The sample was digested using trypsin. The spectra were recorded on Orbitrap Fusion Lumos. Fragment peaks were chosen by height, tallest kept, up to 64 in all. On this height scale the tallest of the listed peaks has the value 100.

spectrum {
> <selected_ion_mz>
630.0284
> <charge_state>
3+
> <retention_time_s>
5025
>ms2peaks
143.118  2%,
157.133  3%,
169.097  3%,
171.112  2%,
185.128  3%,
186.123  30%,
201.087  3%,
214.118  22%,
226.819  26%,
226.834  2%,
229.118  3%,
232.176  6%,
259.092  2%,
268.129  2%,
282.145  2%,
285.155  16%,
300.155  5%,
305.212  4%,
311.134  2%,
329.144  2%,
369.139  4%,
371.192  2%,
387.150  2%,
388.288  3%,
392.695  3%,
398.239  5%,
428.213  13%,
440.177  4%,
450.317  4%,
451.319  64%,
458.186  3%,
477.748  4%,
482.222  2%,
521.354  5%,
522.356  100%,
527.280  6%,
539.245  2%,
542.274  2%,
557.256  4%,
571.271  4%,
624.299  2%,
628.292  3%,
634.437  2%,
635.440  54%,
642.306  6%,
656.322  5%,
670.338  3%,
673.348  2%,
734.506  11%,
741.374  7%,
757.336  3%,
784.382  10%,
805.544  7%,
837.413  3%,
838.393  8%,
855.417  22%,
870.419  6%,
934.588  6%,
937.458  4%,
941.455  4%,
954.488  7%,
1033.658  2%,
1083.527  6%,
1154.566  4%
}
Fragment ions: 451.32 is y1 +K[TMTpro], 522.36 is y2 +A, 635.44 is y3 +L, 734.51 is y4 +V, 805.54 is y5 +A, 934.59 is y6 +E, 1033.66 is y7 +V, 214.12 is b2 +NV, 285.16 is b3 +A, 398.24 is b4 +L, 527.28 is b5 +E, 656.32 is b6 +E, 784.38 is b7 +Q, 855.42 is b8 +A, 954.49 is b9 +V, 1083.53 is b10 +E, 1154.57 is b11 +A, 268.13 is b3-17, 837.41 is b8-18, 838.39 is b8-17, 937.46 is b9-17, 186.12 is a2, 143.12 is int. VA-28, 157.13 is int. AL-28, 171.11 is int. VA, 185.13 is int. AL, 201.09 is int. EA, 229.12 is int. VE, 259.09 is int. EE, 282.15 is int. AVE-18, 300.16 is int. AVE, 311.13 is int. EQA-18, 329.14 is int. EQA, 369.14 is int. EEQ-18, 371.19 is int. AVEA, 387.15 is int. EEQ, 428.21 is int. EQAV, 458.19 is int. EEQA, 305.21 is whole tag
First choice: NVALEEQAVEAVLAK[TMTpro] - confident, 99%
Intensity explained: 80%
Bonds covered: 13 of 14
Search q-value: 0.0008
Neutral mass: 1887.063 Da
Order not shown by the fragments: N1-V2